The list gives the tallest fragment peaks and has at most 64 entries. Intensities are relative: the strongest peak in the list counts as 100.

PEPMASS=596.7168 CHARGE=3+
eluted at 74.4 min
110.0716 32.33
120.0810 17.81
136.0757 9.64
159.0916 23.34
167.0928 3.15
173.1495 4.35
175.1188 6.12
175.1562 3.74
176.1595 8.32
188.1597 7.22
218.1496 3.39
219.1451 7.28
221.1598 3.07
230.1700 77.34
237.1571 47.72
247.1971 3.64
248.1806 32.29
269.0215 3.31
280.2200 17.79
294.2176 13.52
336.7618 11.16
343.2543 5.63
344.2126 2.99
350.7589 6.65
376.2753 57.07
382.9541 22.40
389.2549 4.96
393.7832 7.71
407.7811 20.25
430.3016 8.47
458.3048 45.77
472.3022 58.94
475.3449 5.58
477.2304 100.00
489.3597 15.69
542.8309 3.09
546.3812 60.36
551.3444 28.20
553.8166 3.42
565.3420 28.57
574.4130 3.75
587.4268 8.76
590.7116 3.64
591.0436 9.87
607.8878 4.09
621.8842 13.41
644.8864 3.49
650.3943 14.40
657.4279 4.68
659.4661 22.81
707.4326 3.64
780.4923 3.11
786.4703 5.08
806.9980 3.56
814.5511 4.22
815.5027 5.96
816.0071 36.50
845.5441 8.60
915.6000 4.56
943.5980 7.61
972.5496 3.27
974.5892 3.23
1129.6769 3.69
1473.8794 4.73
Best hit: (tmt)-K(tmt)INEWLGIK(tmt) (almost certain, 99%)
Formula: C76[13C]12H145N16[15N]3O19 | Monoisotopic mass: 1787.1278 Da | Precursor mass error: +0.4 ppm | Explained intensity: 46% | From protein: Phosphatidylinositol 3-kinase regulatory subunit beta (Pik3r2, O08908) | Location: 584-592 | Protein's organism: Mus musculus | Precursor neutral mass: 1787.129 Da | Order not fixed by the main ion series: none
Fragment matches: y1 = 376.2753, y2 = 489.3597, y3 = 546.3812, y4 = 659.4661, y5 = 845.5441, y6 = 974.5892, b1 = 587.4268, b1^2 = 294.2176, b2^2 = 350.7589, b3 = 814.5511, b3^2 = 407.7811, b4 = 943.5980, b4^2 = 472.3022, b5 = 1129.6769, b5^2 = 565.3420, b6^2 = 621.8842, b7^2 = 650.3943, a4 = 915.6000, parent-H2O^3 = 590.7116, parent-NH3^3 = 591.0436, imm(W) = 159.0916, tag ion = 230.1700

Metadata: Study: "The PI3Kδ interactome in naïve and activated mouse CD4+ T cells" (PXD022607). The sample material stems from Mus musculus. Sample conditions: material: CD4+ T cell blasts; extract: streptavidin affinity purification; mixed: p110δ-AviTag vs control pull-down, unstimulated vs TCR-stimulated. Enzyme used for proteolysis: trypsin. Instrument = Q Exactive Plus; fragmentation = HCD.